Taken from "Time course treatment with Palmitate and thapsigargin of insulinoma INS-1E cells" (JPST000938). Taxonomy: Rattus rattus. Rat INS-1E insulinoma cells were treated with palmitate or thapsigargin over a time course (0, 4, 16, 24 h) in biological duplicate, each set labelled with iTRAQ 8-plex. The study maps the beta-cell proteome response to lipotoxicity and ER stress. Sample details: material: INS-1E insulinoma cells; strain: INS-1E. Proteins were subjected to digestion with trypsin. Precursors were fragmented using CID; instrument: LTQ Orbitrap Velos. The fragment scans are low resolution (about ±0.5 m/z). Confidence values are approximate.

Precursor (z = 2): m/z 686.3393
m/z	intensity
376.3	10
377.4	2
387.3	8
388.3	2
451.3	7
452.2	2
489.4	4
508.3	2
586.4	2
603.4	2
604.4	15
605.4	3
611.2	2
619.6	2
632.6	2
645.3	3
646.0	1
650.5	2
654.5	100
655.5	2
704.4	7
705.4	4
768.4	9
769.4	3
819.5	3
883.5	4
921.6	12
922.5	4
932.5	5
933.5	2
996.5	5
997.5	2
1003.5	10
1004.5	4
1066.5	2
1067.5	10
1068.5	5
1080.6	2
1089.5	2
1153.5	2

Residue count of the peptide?
The peptide is 9 residues long.

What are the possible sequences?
{"[iTRAQ8plex]-ALDTTDM[Oxidation]ER": "99%"}

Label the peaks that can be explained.
376.3 b1, 377.4 b1 M+1, 451.3 y3, 452.2 y3 M+1, 489.4 b2, 586.4 b3-H2O, 604.4 b3, 605.4 b3 M+1, 768.4 y6, 769.4 y6 M+1, 883.5 y7, 921.6 b6, 922.5 b6 M+1, 996.5 y8, 997.5 y8 M+1, 1068.5 b7

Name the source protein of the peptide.
SPT6 homolog, histone chaperone and transcription elongation factor (Supt6h, F1LR36, Rattus norvegicus), residues 442 to 450 (not unique: other genes encoding it, 1).

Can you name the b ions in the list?
b1, b2, b3, b6 and b7.

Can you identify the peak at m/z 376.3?
The ion observed at m/z 376.3 is b1. It represents the first residue (A), charge 1+.

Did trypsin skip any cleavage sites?
Missed sites: 0.